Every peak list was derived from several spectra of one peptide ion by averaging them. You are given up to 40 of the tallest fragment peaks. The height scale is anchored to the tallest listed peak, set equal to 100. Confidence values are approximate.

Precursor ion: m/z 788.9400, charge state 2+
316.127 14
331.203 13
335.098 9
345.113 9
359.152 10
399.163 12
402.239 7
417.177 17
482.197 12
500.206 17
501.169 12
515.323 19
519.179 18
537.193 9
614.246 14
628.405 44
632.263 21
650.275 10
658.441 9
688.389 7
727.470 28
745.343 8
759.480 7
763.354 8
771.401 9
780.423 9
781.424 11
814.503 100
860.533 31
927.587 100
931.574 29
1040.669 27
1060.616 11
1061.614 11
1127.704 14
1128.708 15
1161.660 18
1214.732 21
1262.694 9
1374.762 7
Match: TTC(cam)SSILSVLLAGVR 99%
Elemental formula: C67H121N19O22S; Backbone bonds with an ion: 11 of 14; Stretches of unproven order: G13-R15
Peak identities:
  814.503 y8
  927.587 y9
  628.405 y6
  727.470 y7
  1040.669 y10
  632.263 b6-18
  1214.732 y12
  515.323 y5
  519.179 b5-18
  1128.708 y11 iso1
  1127.704 y11
  331.203 y3
  650.275 b6
  537.193 b5
  335.098 C(cam)SS internal
  345.113 b3-18
  780.423 parent-17(2+)
  763.354 b7
  745.343 b7-18
  402.239 y4
  1374.762 y13

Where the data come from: organism=Zea mays. Fragmentation by CID.